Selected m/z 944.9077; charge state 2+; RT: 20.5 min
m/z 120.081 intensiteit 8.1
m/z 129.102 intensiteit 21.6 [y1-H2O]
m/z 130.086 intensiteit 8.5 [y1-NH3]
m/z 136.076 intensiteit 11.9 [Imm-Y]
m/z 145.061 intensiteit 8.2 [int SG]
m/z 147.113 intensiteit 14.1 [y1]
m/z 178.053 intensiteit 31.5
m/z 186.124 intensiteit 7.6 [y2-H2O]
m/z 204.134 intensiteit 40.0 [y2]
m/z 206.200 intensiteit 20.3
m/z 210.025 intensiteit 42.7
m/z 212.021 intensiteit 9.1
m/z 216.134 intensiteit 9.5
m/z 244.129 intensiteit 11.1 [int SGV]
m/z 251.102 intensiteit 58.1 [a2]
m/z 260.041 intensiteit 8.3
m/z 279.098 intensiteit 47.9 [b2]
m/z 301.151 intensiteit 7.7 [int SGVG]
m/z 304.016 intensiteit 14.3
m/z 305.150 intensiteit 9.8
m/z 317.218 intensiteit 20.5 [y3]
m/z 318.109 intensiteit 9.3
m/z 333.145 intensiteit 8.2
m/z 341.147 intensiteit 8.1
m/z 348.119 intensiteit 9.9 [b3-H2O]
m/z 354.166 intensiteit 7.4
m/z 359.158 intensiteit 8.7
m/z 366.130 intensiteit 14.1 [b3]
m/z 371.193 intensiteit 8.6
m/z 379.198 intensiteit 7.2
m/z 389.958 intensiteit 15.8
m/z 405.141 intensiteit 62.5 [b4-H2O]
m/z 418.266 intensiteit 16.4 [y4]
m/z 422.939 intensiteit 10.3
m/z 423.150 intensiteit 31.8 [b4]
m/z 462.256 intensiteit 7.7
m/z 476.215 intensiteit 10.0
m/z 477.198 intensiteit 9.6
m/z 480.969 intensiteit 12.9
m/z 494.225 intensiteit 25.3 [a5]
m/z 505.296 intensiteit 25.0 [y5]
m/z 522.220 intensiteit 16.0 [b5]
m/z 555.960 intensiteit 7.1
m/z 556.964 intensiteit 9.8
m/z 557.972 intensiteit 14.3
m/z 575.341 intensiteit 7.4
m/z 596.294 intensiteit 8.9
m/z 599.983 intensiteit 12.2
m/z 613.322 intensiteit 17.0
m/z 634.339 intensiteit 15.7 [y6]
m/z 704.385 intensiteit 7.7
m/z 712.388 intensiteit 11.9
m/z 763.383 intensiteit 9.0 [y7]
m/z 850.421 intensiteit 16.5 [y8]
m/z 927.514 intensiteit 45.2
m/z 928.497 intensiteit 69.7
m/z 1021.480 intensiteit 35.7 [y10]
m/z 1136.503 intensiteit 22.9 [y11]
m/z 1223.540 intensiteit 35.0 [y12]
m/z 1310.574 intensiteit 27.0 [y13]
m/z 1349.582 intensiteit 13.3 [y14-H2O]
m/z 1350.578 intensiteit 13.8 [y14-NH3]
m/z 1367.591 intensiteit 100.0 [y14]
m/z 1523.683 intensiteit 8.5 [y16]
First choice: DYSGVGSSDGNSEESTLGK (confident)
Mods: none | Monoisotopic mass: 1887.7970 Da | Bond coverage: 16 of 18 | From protein: Palmitoyl-protein thioesterase ABHD10, mitochondrial (ABHD10, Q9NUJ1) | Species: Homo sapiens | Observed mass: 1887.801 Da | Stretches of unproven order: D1-Y2, G10-N11

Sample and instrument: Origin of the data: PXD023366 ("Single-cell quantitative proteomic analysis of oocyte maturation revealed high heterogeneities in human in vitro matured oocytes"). Material from Homo sapiens was analysed. Sample conditions: material: oocyte (single cell); time: metaphase II; treatment: in vitro maturation. Proteolysis was carried out with trypsin. Instrument used: Q Exactive HF. Fragmentation used: HCD.